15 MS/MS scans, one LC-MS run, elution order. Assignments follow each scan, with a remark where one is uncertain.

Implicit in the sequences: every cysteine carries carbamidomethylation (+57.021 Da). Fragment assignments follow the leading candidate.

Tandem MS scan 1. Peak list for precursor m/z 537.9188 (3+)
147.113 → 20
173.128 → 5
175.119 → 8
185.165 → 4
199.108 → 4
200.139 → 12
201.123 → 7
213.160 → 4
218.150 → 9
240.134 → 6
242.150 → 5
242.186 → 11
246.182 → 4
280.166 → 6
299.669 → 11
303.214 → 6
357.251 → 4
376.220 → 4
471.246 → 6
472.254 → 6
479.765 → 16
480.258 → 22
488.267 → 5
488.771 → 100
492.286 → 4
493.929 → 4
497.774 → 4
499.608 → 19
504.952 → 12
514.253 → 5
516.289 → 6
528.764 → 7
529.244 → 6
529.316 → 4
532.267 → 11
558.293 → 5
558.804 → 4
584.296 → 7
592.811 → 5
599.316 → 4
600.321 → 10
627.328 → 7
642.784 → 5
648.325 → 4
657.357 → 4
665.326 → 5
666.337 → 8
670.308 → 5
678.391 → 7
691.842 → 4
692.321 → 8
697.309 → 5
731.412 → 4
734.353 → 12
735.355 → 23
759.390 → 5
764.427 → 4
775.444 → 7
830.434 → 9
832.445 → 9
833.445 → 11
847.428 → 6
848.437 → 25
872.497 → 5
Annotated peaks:
y1+: 147.113
a2+: 173.128
b2+: 201.123
y2-H2O+: 242.186
y3+: 357.251
y11-H3PO4++: 592.811
y6+: 678.391
y12-H2O++: 697.309
y7+: 775.444
y8+: 872.497
Possible peptides:
1) LSEQDS[Phospho]PPPSHPLK (confidence 0.85)
2) another sequence or form (confidence 0.15)

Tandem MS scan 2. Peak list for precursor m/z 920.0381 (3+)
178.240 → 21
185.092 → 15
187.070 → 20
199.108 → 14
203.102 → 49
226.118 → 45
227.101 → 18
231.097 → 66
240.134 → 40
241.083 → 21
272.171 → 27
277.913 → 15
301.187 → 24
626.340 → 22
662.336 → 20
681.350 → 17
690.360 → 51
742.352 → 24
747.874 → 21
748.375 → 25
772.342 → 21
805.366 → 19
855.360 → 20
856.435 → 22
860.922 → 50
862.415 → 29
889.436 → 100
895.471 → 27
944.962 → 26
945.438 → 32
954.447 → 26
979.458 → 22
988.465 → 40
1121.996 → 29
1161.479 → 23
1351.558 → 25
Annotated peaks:
AD internal: 187.070
PE-CO internal: 199.108
a2+: 203.102
PE internal: 227.101
b2+: 231.097
y2+: 272.171
y12-H2O++: 681.350
y12++: 690.360
y13++: 747.874
y13++ 13C: 748.375
y15++: 860.922
y16++: 889.436
y8+: 895.471
y17-NH3++: 945.438
y18-H3PO4++: 988.465
Possible peptides:
1) TEADS[Phospho]TS[Phospho]EGPEDEAQRGQSTHLPR (confidence 0.50)
2) TEADST[Phospho]S[Phospho]EGPEDEAQRGQSTHLPR (confidence 0.35)
3) another sequence or form (confidence 0.15)

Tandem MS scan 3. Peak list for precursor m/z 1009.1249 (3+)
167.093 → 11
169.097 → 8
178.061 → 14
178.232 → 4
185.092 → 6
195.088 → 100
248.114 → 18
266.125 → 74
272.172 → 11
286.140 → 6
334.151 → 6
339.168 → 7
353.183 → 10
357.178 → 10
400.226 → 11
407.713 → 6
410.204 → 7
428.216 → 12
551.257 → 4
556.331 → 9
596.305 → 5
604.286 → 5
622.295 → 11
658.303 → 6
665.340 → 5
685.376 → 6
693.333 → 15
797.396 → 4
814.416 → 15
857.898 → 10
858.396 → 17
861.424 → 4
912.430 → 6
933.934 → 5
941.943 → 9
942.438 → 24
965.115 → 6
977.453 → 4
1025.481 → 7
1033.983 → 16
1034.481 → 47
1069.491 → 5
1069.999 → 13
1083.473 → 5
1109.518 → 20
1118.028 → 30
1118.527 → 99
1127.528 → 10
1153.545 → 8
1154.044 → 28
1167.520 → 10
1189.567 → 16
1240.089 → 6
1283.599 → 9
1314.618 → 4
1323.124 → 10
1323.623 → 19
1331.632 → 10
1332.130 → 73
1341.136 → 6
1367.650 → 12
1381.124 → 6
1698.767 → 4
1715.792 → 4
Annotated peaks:
a2+: 167.093
AP internal: 169.097
PS internal: 185.092
b2+: 195.088
b3-H2O+: 248.114
b3+: 266.125
y2+: 272.172
PST internal: 286.140
PAPS internal: 353.183
APST internal: 357.178
y6++: 407.713
PSTAA internal: 428.216
b6+: 551.257
y4+: 556.331
b7-H2O+: 604.286
b7+: 622.295
a8+: 665.340
y5+: 685.376
b8+: 693.333
y6-NH3+: 797.396
y6+: 814.416
y15-H3PO4++: 857.898
y15-H3PO4++ 13C: 858.396
b10+: 861.424
y17-H3PO4++: 941.943
y19-H3PO4++: 1033.983
y20-H3PO4++: 1069.491
y20-H3PO4++ 13C: 1069.999
y21-H3PO4++: 1118.028
y22-H3PO4++: 1153.545
y26-H3PO4++: 1331.632
Possible peptides:
1) GHAPSTAAPAPSPAPMSSS[Phospho]VQSDEERQPR (confidence 0.30)
2) GHAPSTAAPAPSPAPMS[Phospho]SSVQSDEERQPR (confidence 0.25)
3) GHAPSTAAPAPSPAPMSS[Phospho]SVQSDEERQPR (confidence 0.25)
4) GHAPSTAAPAPSPAPMSSSVQS[Phospho]DEERQPR (confidence 0.20)

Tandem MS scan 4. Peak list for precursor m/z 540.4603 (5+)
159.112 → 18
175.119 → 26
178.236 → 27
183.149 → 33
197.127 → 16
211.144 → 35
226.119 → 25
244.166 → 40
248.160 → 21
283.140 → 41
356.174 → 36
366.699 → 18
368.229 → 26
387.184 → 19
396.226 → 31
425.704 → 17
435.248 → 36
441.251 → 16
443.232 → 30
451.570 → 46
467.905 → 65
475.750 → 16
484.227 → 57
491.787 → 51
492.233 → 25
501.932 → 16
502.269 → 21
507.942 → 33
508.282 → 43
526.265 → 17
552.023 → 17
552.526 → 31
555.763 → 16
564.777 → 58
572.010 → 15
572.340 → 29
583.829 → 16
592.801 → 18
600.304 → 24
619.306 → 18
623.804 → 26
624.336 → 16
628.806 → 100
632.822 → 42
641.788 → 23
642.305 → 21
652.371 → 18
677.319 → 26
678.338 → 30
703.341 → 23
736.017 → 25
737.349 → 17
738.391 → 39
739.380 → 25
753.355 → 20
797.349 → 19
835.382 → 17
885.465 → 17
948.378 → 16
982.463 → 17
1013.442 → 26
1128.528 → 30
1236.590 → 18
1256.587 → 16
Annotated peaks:
GAP internal: 226.119
y2+: 244.166
b4+: 283.140
a5+: 368.229
b5+: 396.226
y8++: 443.232
y11-H2O++: 555.763
y11++: 564.777
y12++: 600.304
y13++: 628.806
y14++: 678.338
y7+: 738.391
y8+: 885.465
y11+: 1128.528
y13+: 1256.587
Possible peptides:
1) GGAPLPPS[Phospho]GSKDQAVGAGGEFGGHDKPK (confidence 0.45)
2) GGAPLPPSGS[Phospho]KDQAVGAGGEFGGHDKPK (confidence 0.40)

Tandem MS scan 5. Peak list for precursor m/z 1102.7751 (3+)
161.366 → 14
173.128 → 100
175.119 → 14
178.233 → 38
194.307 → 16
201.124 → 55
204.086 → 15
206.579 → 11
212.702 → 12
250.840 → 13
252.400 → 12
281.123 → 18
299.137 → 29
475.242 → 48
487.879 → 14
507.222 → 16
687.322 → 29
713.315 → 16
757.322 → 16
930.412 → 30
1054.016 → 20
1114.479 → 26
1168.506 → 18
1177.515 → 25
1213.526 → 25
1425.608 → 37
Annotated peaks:
a2+: 173.128
y1+: 175.119
b2+: 201.124
PSN-H2O internal: 281.123
PSN internal: 299.137
y3+: 475.242
y5+: 687.322
y7+: 930.412
y10-H3PO4+: 1213.526
y12-H3PO4+: 1425.608
Possible peptides:
1) TVEEPSNPEASSSTSVT[Phospho]PDVS[Phospho]DNEPDHYR (confidence 0.20)
2) TVEEPS[Phospho]NPEASSSTSVTPDVS[Phospho]DNEPDHYR (confidence 0.15)
3) TVEEPSNPEASSSTS[Phospho]VTPDVS[Phospho]DNEPDHYR (confidence 0.15)
4) TVEEPSNPEASSS[Phospho]TSVTPDVS[Phospho]DNEPDHYR (confidence 0.10)
5) another sequence or form (confidence 0.40)

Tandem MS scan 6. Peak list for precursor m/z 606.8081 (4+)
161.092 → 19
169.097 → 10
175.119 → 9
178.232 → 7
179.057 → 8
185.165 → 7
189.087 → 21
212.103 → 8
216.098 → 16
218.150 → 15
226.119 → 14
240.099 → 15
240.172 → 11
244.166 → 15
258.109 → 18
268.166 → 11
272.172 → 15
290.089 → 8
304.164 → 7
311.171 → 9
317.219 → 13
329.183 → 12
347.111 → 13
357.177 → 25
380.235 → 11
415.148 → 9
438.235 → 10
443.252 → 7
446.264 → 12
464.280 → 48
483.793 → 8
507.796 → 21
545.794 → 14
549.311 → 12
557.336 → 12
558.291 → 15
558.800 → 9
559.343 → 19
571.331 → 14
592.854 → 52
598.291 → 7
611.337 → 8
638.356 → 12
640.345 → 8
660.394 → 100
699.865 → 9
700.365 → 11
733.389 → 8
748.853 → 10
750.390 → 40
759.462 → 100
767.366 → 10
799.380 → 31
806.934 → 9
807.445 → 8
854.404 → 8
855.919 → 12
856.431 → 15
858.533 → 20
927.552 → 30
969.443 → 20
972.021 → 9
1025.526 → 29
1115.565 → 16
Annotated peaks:
y1+: 175.119
y2+: 304.164
y9++: 558.291
y12-H3PO4++: 699.865
y12-H3PO4++ 13C: 700.365
y12++: 748.853
y13-H3PO4++: 750.390
y13++: 799.380
y14-H3PO4++: 806.934
y14++: 855.919
y9+: 1115.565
Possible peptides:
1) GISQTNLITTVT[Phospho]PEKKAEEER (confidence 0.55)
2) GISQTNLITT[Phospho]VTPEKKAEEER (confidence 0.30)

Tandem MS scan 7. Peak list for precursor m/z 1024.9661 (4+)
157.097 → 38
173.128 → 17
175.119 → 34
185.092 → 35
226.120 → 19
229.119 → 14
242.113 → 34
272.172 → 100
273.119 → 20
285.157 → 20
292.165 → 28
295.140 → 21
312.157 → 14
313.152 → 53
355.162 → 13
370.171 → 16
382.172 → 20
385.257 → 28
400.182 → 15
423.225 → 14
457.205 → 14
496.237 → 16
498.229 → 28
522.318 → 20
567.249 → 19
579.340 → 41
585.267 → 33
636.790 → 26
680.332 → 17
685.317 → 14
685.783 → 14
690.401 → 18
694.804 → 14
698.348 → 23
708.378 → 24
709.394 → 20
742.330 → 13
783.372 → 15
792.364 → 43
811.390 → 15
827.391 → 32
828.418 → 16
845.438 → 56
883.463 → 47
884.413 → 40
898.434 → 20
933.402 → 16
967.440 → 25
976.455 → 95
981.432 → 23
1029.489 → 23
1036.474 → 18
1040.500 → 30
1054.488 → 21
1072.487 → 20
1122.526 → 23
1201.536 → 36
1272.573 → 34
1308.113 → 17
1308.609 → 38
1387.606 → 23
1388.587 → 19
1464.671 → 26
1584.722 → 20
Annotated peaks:
a2+: 157.097
y1+: 175.119
b2+: 185.092
PGA internal: 226.120
VE internal: 229.119
b3+: 242.113
y2+: 272.172
SGQ internal: 273.119
a4+: 285.157
YK internal: 292.165
b4-H2O+: 295.140
PVD internal: 312.157
b4+: 313.152
PSQG internal: 370.171
b5-H2O+: 382.172
y3+: 385.257
b5+: 400.182
y7++: 423.225
b6+: 457.205
PGASGQ internal: 498.229
y4+: 522.318
b7-H2O+: 567.249
y5+: 579.340
b7+: 585.267
y12-H3PO4++: 636.790
b8-H2O+: 680.332
y12++: 685.783
b8+: 698.348
y6+: 708.378
y15-H3PO4++: 792.364
b9+: 827.391
y7-NH3+: 828.418
y7+: 845.438
y17-H3PO4++: 884.413
b10+: 898.434
y17++: 933.402
b11-H2O+: 967.440
y19-H3PO4++: 976.455
y9-H3PO4+: 1029.489
y20-H3PO4++: 1040.500
b12-H2O+: 1054.488
b12+: 1072.487
y11-H3PO4+: 1201.536
y12-H3PO4+: 1272.573
y25-H3PO4++: 1308.113
y25-H3PO4++ 13C: 1308.609
y13-H3PO4+: 1387.606
y27++: 1464.671
Possible peptides:
1) SPGASGQLEASSPSQGSVEYKPSPSPVDAGDS[Phospho]DHEGHIPR (confidence 0.99)

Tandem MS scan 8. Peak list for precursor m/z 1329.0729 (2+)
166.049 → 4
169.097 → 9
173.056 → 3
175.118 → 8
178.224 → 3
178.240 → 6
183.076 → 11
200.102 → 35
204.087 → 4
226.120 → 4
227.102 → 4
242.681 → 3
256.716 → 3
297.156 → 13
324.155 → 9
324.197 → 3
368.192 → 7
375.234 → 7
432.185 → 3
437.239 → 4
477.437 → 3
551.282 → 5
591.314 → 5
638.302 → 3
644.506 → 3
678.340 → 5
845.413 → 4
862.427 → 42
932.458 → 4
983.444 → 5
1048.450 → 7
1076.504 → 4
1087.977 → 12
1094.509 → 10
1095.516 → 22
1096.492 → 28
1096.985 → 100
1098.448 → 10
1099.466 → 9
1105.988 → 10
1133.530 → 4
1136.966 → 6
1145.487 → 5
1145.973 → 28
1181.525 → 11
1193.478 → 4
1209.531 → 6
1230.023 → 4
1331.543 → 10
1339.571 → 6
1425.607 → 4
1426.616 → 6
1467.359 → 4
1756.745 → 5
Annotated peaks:
y1+: 175.118
b2-NH3+: 183.076
b2+: 200.102
b3+: 297.156
PPE internal: 324.155
b4+: 368.192
y3+: 375.234
PPEL internal: 437.239
PPELN internal: 551.282
y6+: 678.340
y8+: 862.427
y10-H3PO4+: 1094.509
y20-H3PO4++: 1096.492
y20-NH3++: 1136.966
y11-H3PO4+: 1209.531
y13-H3PO4+: 1425.607
y13-H3PO4+ 13C: 1426.616
Possible peptides:
1) AQPAPPELNSESEDYS[Phospho]PSSSETVR (confidence 0.90)

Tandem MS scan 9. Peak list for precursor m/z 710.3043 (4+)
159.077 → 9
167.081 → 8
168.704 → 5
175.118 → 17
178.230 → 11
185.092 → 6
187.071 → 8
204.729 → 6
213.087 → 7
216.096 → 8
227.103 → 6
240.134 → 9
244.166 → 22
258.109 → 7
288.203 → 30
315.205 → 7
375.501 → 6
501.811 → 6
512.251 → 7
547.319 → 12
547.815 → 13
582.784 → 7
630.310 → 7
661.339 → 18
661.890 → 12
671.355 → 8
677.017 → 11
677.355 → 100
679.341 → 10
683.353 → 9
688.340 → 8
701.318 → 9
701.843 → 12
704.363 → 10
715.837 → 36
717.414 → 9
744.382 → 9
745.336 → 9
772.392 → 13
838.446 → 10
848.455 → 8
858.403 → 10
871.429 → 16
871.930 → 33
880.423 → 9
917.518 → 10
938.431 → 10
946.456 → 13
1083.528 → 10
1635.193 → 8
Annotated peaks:
a2+: 159.077
y1+: 175.118
b2+: 187.071
b3+: 258.109
y6+: 704.363
y12++: 715.837
y13++: 772.392
y15++: 880.423
y8+: 946.456
y9+: 1083.528
Possible peptides:
1) ADAPDAGAQS[Phospho]DSELPSYHQNDVSLDR (confidence 0.80)
2) ADAPDAGAQSDS[Phospho]ELPSYHQNDVSLDR (confidence 0.10)

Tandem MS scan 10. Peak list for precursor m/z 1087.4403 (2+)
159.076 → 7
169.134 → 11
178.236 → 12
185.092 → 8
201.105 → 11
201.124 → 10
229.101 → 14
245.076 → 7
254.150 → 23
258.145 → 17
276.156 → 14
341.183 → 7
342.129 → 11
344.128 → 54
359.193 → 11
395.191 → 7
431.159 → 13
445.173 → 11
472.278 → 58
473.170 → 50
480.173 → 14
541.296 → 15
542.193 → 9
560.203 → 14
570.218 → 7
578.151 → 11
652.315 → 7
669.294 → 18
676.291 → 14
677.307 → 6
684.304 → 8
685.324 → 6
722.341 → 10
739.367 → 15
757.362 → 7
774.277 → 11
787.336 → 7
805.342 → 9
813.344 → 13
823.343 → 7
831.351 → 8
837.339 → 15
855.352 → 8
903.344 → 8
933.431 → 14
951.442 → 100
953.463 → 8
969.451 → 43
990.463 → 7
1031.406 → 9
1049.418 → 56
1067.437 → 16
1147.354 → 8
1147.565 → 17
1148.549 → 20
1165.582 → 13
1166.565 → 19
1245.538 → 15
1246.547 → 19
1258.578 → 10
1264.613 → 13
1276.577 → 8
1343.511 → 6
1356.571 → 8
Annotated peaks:
b2+: 159.076
b3-H2O+: 254.150
y2-H2O+: 258.145
y2+: 276.156
b4-H3PO4+: 341.183
DEP internal: 342.129
PMD internal: 344.128
y4+: 472.278
PMDE internal: 473.170
y5-H3PO4+: 541.296
PMDEPV internal: 669.294
b7-H3PO4+: 684.304
b8-H3PO4+: 813.344
y7-H2O+: 837.339
y7+: 855.352
y9-H3PO4+: 969.451
y9-H2O+: 1049.418
y9+: 1067.437
y11-H3PO4+: 1165.582
y11-H2O+: 1245.538
y11-H2O+ 13C: 1246.547
Possible peptides:
1) ASLS[Phospho]PMDEPVPDSES[Phospho]PVEK (confidence 0.90)
2) ASLSPMDEPVPDS[Phospho]ES[Phospho]PVEK (confidence 0.05)

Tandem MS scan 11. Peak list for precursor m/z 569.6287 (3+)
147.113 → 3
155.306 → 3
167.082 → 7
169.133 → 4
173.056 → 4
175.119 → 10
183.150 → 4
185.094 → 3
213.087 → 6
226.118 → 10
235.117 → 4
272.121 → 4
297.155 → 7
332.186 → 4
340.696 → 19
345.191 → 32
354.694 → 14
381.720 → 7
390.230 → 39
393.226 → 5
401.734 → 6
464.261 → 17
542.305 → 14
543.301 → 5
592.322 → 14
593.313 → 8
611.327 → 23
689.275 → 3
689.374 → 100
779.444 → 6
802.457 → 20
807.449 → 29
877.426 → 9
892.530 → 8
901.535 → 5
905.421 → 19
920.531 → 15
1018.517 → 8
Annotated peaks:
y1+: 175.119
PQ internal: 226.118
PQA internal: 297.155
y6++: 345.191
b7-H3PO4++: 354.694
y3+: 393.226
y7++: 401.734
y4+: 464.261
b5+: 542.305
y5+: 592.322
b6-H3PO4+: 611.327
y6+: 689.374
y7+: 802.457
b8-H3PO4+: 807.449
a8+: 877.426
y8+: 901.535
b8+: 905.421
b9-H3PO4+: 920.531
b9+: 1018.517
Possible peptides:
1) RLASNS[Phospho]PVLPQAFAR (confidence 0.98)

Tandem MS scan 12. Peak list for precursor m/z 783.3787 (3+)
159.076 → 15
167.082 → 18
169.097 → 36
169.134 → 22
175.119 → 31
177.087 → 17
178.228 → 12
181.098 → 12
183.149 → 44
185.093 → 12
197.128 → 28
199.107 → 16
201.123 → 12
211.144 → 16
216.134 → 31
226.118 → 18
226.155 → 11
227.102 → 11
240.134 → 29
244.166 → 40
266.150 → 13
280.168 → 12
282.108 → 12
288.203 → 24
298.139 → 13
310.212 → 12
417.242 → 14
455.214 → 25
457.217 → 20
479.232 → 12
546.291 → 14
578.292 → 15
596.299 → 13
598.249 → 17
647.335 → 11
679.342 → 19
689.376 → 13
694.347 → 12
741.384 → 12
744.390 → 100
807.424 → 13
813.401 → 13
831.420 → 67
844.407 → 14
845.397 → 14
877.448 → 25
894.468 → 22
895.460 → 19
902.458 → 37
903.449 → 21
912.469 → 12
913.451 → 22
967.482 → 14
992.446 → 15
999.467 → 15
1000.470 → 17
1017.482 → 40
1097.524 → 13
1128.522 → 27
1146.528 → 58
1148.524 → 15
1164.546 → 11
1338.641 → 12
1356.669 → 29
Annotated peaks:
AS internal: 159.076
PS-H2O internal: 167.082
y1+: 175.119
PI-CO internal: 183.149
PS internal: 185.093
b2-NH3+: 199.107
LS internal: 201.123
PI internal: 211.144
b2+: 216.134
y2+: 288.203
y3+: 417.242
PIED internal: 455.214
y4+: 546.291
y5+: 647.335
b7-H3PO4+: 694.347
y6+: 744.390
y7+: 831.420
b9-H3PO4+: 894.468
y8+: 902.458
y18-H2O++: 967.482
b9+: 992.446
y9-H2O+: 999.467
y9-H2O+ 13C: 1000.470
y9+: 1017.482
y10-H2O+: 1128.522
y10+: 1146.528
y12+: 1356.669
Possible peptides:
1) SKT[Phospho]PPSNLSPIEDASPTEELR (confidence 0.50)
2) SKTPPS[Phospho]NLSPIEDASPTEELR (confidence 0.30)
3) SKTPPSNLS[Phospho]PIEDASPTEELR (confidence 0.05)

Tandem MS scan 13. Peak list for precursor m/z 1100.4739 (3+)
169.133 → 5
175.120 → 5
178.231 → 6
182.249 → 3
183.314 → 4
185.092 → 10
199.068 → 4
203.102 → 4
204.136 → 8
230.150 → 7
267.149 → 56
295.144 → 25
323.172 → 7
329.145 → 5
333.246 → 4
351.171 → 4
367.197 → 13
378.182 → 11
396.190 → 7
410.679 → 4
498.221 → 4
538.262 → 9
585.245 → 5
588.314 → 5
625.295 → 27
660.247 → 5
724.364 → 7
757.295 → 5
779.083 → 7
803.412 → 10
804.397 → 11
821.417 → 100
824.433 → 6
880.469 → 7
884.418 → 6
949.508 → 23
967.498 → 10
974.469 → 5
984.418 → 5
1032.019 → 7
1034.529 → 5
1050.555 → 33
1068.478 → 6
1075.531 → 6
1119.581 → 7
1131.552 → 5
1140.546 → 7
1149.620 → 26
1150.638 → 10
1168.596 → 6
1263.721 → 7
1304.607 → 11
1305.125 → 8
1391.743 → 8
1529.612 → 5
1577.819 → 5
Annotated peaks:
TT-H2O internal: 185.092
TT internal: 203.102
y2+: 204.136
TK internal: 230.150
a2+: 267.149
b2+: 295.144
y3+: 367.197
b3-H2O+: 378.182
b3+: 396.190
y5+: 538.262
y6+: 625.295
y7+: 724.364
y8-H2O+: 803.412
y8-NH3+: 804.397
y8+: 821.417
y17-H3PO4++: 880.469
y9+: 949.508
y19-H3PO4++: 967.498
y20-H3PO4++: 1032.019
y10+: 1050.555
y21-H3PO4++: 1075.531
y11+: 1149.620
y13+: 1391.743
y15+: 1577.819
Possible peptides:
1) FFTTGS[Phospho]DSESESSLS[Phospho]GEELVTKPVSGNYGK (confidence 0.25)
2) FFTTGSDS[Phospho]ESESSLS[Phospho]GEELVTKPVSGNYGK (confidence 0.20)
3) FFTTGS[Phospho]DSESESS[Phospho]LSGEELVTKPVSGNYGK (confidence 0.10)
4) FFTTGS[Phospho]DSESES[Phospho]SLSGEELVTKPVSGNYGK (confidence 0.10)
5) another sequence or form (confidence 0.35)

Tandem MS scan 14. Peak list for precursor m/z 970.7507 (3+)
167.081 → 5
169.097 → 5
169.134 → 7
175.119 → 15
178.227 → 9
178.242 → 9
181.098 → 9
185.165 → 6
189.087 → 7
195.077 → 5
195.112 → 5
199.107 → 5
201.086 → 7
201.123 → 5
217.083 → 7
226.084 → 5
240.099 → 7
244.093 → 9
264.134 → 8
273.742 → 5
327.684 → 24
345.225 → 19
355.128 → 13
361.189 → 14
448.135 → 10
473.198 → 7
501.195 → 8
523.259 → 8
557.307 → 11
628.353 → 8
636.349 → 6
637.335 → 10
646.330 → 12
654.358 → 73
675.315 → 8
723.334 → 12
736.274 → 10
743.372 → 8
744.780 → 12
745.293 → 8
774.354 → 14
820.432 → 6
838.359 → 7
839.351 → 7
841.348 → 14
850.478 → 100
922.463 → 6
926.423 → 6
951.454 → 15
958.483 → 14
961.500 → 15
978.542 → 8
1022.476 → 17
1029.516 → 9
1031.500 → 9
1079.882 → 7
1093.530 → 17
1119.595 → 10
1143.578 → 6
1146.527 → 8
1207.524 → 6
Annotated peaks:
a2+: 189.087
b2+: 217.083
y4+: 523.259
y6+: 723.334
y7+: 838.359
y8+: 951.454
y9-CH4SO+: 958.483
y9+: 1022.476
y10+: 1093.530
Possible peptides:
1) SEPSS[Phospho]PDHGSSAIEQDLAALDAEM[Oxidation]TQK (confidence 0.45)
2) SEPSSPDHGSS[Phospho]AIEQDLAALDAEM[Oxidation]TQK (confidence 0.15)
3) SEPS[Phospho]SPDHGSSAIEQDLAALDAEM[Oxidation]TQK (confidence 0.15)
4) SEPSSPDHGS[Phospho]SAIEQDLAALDAEM[Oxidation]TQK (confidence 0.10)
5) another sequence or form (confidence 0.15)

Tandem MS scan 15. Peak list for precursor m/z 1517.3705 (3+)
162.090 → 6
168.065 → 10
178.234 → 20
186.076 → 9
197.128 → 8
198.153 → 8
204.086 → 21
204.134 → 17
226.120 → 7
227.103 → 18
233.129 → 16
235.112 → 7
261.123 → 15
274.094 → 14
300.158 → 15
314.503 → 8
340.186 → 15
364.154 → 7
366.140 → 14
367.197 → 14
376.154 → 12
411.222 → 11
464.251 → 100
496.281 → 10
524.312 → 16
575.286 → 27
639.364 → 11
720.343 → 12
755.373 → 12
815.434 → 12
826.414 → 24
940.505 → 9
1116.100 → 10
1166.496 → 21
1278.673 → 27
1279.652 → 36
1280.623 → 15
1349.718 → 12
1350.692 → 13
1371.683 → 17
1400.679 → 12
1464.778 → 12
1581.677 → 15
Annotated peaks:
y2+: 204.134
b3+: 300.158
PEI internal: 340.186
y3+: 367.197
PDY internal: 376.154
IAPE internal: 411.222
y4+: 464.251
PEIIA internal: 524.312
y5-NH3+: 575.286
y6+: 755.373
y7+: 826.414
b10+: 1166.496
y11+: 1278.673
y12+: 1349.718
Possible peptides:
1) IADFGMCKENIWDGVTTKTFCGT[Phospho]PDYIAPEIIAYQPYGK (confidence 0.35)
2) IADFGMCKENIWDGVTTKT[Phospho]FCGTPDYIAPEIIAYQPYGK (confidence 0.05)
3) IADFGMCKENIWDGVT[Phospho]TKTFCGTPDYIAPEIIAYQPYGK (confidence 0.05)
4) IADFGMCKENIWDGVTT[Phospho]KTFCGTPDYIAPEIIAYQPYGK (confidence 0.05)
5) another sequence or form (confidence 0.50)

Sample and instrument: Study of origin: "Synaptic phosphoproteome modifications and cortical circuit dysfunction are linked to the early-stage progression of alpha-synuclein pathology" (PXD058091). This one is from Mus musculus. The sample: strain: C57; material: sensorimotor cortex homogenate; treatment: monomeric alpha-synuclein (control); time: 3 months post-injection; extract: phosphopeptide enrichment (PolyMAC). Proteins were cut into peptides with trypsin. Fragmentation was carried out by HCD, with Orbitrap Fusion Lumos as the instrument.